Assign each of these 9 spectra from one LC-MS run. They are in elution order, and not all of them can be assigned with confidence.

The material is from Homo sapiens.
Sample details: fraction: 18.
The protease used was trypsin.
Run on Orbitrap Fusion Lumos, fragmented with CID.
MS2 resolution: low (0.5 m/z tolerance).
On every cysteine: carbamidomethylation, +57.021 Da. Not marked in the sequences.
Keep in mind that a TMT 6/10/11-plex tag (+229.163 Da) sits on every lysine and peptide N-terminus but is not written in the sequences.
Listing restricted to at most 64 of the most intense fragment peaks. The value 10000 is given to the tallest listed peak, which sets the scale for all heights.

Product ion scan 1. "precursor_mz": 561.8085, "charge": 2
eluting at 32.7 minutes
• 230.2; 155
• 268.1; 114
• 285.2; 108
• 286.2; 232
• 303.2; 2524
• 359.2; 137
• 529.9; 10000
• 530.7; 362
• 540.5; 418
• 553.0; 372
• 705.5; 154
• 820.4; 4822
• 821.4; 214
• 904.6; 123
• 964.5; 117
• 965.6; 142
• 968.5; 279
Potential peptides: not identified

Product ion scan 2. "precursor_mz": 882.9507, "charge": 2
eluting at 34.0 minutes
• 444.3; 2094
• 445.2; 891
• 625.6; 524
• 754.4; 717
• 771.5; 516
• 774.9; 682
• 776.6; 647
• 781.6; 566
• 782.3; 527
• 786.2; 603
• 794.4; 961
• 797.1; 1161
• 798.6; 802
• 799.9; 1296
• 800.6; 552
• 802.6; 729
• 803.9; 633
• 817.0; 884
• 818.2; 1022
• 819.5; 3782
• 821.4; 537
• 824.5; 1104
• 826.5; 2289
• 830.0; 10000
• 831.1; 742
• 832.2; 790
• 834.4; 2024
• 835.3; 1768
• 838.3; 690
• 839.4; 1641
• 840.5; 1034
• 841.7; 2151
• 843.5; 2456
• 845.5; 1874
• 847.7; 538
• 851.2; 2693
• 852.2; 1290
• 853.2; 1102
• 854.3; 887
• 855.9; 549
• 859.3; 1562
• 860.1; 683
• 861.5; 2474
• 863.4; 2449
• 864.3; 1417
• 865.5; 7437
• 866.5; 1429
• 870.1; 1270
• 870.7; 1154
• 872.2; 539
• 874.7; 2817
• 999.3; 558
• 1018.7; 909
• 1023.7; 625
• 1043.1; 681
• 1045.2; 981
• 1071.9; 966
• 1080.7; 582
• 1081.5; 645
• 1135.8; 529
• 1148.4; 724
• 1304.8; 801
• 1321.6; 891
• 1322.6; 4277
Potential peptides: no reliable match

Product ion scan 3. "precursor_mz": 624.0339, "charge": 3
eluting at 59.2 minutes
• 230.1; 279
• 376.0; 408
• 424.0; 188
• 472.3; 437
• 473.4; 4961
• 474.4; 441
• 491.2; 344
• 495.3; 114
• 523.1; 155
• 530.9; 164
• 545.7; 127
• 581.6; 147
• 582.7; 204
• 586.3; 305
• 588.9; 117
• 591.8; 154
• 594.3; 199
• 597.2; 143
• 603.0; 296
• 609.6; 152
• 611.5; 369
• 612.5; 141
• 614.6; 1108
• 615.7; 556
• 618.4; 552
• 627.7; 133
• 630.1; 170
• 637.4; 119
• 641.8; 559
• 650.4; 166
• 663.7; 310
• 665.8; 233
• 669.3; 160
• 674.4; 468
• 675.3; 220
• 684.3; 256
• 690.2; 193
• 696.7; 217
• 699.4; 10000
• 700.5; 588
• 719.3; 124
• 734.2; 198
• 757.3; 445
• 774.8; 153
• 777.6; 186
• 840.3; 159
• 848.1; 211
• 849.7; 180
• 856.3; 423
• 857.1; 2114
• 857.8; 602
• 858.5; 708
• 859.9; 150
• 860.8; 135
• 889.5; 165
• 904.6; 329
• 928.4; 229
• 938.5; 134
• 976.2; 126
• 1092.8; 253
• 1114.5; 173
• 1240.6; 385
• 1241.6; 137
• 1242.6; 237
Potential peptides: unknown

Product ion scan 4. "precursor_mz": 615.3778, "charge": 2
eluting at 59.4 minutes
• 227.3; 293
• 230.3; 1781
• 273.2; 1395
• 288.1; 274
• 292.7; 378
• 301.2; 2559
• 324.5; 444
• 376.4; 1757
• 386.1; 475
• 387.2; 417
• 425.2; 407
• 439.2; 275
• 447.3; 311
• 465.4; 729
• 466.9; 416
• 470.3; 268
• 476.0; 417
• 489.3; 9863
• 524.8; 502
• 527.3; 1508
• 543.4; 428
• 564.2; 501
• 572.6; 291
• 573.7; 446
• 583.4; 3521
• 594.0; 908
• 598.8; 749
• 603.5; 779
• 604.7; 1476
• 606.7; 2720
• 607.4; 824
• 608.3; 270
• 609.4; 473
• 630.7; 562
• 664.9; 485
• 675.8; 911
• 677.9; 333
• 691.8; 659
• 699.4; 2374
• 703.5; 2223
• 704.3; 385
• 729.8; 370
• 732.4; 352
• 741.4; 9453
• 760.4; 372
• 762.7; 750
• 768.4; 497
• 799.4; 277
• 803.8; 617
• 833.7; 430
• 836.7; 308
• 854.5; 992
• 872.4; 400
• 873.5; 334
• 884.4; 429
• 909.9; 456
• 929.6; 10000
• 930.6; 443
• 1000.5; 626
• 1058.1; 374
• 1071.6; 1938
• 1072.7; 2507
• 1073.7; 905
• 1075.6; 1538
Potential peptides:
#1 APEVDIK | 0.75
Peaks accounted for: 929.6 = y6; 489.3 = y2; 741.4 = b5; 606.7 = prec-H2O^2; 301.2 = b1; 703.5 = y4; 376.4 = y1; 527.3 = b3; 273.2 = a1; 854.5 = b6; 465.4 = y6^2; 930.6 = y6 iso1; 704.3 = y4 iso1

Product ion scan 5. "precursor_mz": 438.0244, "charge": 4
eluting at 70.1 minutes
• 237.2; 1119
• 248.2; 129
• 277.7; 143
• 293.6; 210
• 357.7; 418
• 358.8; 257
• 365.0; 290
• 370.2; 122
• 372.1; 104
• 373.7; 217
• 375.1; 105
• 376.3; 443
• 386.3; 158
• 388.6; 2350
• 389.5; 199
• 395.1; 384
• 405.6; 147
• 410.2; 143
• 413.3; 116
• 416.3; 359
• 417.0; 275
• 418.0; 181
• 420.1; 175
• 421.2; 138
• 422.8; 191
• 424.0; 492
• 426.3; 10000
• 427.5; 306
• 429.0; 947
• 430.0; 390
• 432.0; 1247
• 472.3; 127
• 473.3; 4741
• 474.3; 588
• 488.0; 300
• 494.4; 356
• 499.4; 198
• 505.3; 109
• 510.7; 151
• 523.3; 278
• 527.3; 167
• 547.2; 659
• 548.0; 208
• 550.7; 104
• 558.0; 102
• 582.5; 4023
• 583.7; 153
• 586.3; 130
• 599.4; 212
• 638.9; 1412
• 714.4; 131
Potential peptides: no reliable match

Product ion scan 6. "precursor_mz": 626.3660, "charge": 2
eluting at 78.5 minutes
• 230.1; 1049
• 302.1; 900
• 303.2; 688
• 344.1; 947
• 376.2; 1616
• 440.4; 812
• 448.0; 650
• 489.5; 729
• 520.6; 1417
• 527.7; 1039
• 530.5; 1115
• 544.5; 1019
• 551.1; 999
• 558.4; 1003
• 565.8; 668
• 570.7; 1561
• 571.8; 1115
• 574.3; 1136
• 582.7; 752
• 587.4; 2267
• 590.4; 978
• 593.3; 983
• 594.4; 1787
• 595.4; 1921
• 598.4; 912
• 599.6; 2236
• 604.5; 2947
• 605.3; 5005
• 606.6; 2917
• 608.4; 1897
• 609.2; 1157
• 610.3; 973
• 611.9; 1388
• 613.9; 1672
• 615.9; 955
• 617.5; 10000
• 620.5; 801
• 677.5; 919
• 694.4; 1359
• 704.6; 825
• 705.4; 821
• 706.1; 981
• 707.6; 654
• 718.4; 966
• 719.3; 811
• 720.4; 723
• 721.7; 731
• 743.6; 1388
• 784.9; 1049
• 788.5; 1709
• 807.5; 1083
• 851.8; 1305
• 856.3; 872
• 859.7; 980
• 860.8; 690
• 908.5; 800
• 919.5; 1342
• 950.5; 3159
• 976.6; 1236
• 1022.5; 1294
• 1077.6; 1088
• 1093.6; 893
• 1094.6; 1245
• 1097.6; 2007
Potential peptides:
#1 NTIFTLGTR | 0.95
Bond coverage: 6 of 8; Residues whose order the peaks leave open: F4-L6
Peaks accounted for: 617.5 = prec-H2O^2; 788.5 = b5-H2O; 694.4 = y6; 919.5 = b6; 976.6 = b7; 530.5 = a3; 1077.6 = b8; 807.5 = y7; 558.4 = b3; 344.1 = b1; 908.5 = y8

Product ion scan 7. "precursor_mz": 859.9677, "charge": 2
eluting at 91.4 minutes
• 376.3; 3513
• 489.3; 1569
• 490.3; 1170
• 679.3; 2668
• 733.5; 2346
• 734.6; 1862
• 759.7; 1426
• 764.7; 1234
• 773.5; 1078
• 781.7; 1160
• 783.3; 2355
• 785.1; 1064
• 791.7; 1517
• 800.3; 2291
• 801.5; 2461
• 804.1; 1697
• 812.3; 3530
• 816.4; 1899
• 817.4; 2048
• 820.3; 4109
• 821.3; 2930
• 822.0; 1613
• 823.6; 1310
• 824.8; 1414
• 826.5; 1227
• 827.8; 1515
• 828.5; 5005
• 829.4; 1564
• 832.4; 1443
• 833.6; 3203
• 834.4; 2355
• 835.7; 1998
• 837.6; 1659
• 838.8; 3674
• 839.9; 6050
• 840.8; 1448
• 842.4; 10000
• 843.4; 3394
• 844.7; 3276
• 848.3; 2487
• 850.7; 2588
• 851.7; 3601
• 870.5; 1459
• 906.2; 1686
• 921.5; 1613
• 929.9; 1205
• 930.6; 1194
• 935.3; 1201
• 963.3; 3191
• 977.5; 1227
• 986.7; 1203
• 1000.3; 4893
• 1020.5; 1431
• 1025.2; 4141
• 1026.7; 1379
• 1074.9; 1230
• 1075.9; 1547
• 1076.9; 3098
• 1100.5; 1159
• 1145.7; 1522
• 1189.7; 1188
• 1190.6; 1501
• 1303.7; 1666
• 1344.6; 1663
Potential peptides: unassigned

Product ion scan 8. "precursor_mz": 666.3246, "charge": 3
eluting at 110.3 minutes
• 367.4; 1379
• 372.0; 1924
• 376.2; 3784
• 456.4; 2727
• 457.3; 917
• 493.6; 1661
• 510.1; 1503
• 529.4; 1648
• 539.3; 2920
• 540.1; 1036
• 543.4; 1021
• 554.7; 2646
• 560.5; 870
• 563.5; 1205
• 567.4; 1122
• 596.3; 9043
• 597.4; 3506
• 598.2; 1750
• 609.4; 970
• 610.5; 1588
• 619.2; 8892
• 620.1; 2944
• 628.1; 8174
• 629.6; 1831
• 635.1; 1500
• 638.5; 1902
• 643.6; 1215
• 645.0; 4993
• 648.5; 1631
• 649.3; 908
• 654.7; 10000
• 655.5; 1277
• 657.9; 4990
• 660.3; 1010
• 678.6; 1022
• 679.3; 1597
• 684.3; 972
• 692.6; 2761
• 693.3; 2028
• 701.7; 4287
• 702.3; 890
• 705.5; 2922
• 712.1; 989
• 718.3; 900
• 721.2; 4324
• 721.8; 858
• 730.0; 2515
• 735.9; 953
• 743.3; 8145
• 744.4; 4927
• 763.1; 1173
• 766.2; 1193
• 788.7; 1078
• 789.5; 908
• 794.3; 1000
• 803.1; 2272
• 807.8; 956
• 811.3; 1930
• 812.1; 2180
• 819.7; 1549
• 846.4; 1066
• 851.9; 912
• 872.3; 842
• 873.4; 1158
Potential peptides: none found

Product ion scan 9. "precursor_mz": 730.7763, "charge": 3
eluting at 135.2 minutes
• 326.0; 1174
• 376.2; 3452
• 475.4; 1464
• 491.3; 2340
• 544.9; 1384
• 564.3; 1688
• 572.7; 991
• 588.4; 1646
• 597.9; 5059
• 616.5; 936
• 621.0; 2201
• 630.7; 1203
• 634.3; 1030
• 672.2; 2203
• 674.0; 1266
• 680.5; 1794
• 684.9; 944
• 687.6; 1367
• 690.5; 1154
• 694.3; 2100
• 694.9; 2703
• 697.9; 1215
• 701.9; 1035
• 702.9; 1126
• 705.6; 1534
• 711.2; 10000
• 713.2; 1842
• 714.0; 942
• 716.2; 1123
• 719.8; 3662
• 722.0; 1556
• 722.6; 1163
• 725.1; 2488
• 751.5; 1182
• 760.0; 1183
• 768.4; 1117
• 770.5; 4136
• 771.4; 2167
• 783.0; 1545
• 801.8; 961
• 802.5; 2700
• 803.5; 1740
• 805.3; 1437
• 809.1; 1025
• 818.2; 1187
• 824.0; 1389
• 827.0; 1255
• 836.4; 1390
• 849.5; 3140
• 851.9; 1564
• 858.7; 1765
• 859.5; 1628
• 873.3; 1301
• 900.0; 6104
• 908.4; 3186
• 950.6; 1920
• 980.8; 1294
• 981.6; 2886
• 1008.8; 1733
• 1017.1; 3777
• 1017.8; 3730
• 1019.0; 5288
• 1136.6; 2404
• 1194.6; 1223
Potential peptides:
#1 YYVDKLFNTIVK | 0.95
Bond coverage: 8 of 11; Residues whose order the peaks leave open: Y1-Y2, K5-L6, F7-N8
Peaks accounted for: 711.2 = y8^2; 770.5 = b4; 376.2 = y1; 908.4 = b11^2; 849.5 = b10-H2O^2; 725.1 = prec-H2O^3; 621.0 = b6^2; 771.4 = b4 iso1; 950.6 = y6; 858.7 = b10^2; 588.4 = y3; 475.4 = y2; 818.2 = y10^2; 751.5 = b8^2; 768.4 = y9^2